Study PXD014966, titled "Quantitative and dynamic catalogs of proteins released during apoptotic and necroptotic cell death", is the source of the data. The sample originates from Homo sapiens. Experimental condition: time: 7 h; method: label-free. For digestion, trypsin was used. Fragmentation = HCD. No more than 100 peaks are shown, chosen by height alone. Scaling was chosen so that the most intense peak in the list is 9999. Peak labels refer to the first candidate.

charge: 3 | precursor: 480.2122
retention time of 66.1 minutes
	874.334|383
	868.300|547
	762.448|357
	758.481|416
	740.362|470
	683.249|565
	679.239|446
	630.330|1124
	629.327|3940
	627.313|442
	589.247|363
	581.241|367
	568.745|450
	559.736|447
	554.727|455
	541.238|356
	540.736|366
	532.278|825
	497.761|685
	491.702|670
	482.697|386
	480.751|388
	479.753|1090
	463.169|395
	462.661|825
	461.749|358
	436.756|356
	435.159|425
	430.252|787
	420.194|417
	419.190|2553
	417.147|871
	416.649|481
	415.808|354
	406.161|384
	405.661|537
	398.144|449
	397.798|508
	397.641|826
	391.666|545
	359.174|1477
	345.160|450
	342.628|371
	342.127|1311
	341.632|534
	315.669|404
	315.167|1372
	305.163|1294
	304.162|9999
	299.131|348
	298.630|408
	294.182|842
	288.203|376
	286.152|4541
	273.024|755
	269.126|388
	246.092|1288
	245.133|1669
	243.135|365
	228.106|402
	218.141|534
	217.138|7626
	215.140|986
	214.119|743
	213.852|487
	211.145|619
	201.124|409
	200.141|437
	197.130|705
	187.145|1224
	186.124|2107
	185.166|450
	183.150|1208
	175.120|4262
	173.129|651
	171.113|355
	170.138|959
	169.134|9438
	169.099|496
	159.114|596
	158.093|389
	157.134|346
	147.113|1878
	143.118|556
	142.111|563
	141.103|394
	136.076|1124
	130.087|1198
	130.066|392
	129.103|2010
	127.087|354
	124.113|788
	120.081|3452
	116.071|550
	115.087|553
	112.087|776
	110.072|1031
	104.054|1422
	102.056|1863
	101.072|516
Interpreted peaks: y1 +R (175.120); y2 +E (304.162); y3 +D (419.190); y4 +I (532.278); y5 +P (629.327); y5 2+ (315.167); y7 +GE(fe) (868.300); y9 2+ +VI (540.736); b2 +IM (245.133); b3 +N (359.174); y1-NH3 (158.093); y2-H2O (286.152); a2 (217.138); int. MNV (345.160); immonium E (102.056); immonium M (104.054); immonium R-NH3 (112.087); a2 iso1 (218.141); y2 iso1 (305.163); y5 2+ iso1 (315.669); y3 iso1 (420.194); y9 2+ iso1 (541.238); y5 iso1 (630.330)
Rank 1: IMNVIGEPIDER, carrying an iron(III) ion in place of three protons (+52.911 Da) at an undetermined site
Estimated confidence: 90%
Protein match: ATP synthase F(1) complex subunit beta, mitochondrial (ATP5F1B, P06576)
Residues: 144-155
Organism: Homo sapiens
Measured neutral mass: 1437.615 Da